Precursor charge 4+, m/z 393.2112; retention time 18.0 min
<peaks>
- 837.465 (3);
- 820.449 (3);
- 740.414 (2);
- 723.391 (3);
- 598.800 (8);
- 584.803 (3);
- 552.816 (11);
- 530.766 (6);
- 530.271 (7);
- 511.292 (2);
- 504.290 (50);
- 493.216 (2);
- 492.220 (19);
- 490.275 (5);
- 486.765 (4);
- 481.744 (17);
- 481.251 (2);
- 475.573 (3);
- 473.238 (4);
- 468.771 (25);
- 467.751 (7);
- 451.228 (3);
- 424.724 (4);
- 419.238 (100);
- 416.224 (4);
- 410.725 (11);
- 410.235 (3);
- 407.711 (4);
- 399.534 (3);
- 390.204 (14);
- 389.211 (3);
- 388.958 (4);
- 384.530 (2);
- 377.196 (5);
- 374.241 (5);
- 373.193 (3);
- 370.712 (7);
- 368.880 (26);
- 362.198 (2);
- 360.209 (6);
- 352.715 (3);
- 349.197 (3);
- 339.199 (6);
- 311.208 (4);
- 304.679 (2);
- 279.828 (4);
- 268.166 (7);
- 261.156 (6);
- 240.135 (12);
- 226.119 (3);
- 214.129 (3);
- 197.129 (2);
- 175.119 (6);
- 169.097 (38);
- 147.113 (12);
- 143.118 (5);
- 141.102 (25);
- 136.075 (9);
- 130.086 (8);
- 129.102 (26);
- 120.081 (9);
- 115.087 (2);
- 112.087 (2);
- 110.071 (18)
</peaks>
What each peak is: 147.113: y1, 261.156: y2, 374.241: y3, 511.292: y4, 304.679: y5++, 490.275: y8++, 360.209: y9+++, 214.129: b2, 377.196: b3, 492.220: b4, 424.724: b7++, 481.744: b8++, 530.271: b9++, 598.800: b10++, 399.534: b10+++, 129.102: y1-H2O, 130.086: y1-NH3, 349.197: a3, 388.958: prec-NH3++++, 110.071: imm H, 112.087: imm R-NH3, 136.075: imm Y, 389.211: prec-NH3++++ M+1
ID: RGYDVTRNPHLNK
Certainty: near certain
Competing matches: none in contention
Modifications: none; Elemental formula: C67H108N24O20; Calculated monoisotopic mass: 1568.8172 Da; Error: -0.9 ppm; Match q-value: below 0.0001; Stretches of unproven order: R1-G2, T6-R7
Probably co-isolated: APAVPPARPGSR, charge 3, m/z 392.56; its peaks: 169.097: b2, 175.119: y1, 240.135: b3, 416.224: y4, 740.414: y7, 837.465: y8

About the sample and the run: The study's record names Homo sapiens and Mus musculus. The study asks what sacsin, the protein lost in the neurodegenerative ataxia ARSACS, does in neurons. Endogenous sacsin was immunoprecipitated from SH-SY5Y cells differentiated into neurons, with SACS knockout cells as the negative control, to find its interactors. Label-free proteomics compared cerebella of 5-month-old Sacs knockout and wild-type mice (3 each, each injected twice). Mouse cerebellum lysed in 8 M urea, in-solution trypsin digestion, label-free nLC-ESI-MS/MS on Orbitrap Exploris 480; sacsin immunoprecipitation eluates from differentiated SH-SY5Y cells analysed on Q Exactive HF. Recorded for this sample: strain: C57BL/6; material: cerebellum; genotype: wild type; extract: whole tissue lysate (8 M urea); method: Orbitrap Exploris 480. Digestion was done with trypsin. Note that fragmentation was by HCD.